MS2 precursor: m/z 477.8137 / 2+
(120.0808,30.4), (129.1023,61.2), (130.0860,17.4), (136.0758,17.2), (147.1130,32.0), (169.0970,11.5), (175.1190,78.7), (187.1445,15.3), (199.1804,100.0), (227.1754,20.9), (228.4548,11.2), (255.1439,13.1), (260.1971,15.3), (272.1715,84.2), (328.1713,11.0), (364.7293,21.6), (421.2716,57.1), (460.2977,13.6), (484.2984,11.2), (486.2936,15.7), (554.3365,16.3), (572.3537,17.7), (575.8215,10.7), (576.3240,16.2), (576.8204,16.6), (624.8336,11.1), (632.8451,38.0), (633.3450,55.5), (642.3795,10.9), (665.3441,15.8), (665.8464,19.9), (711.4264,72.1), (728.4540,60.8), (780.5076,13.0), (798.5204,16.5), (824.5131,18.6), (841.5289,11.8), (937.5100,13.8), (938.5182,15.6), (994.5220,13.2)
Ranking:
#1 LLGGLAVRR, 0.90
Bonds covered: 3 of 8
From protein: Small ribosomal subunit protein uS3 (RPS3, P23396)
Location: 109-117
Precursor neutral mass: 953.613 Da
Order taken from the database: G3-R8
Fragment ions: 175.1190 (y1), 199.1804 (a2), 227.1754 (b2), 364.7293 (y7++), 421.2716 (y8++), 484.2984 (y4-NH3), 711.4264 (y7-NH3), 728.4540 (y7), 780.5076 (b8), 824.5131 (y8-NH3), 841.5289 (y8)

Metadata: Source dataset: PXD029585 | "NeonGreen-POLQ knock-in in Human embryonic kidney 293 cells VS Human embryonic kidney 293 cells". The sample was obtained from Homo sapiens. Sample conditions: strain: HEK-293T; material: nuclear extract; extract: mNeonGreen-Trap immunoprecipitation. Proteins were digested with trypsin. MS/MS on Orbitrap Exploris 480, fragmentation by HCD.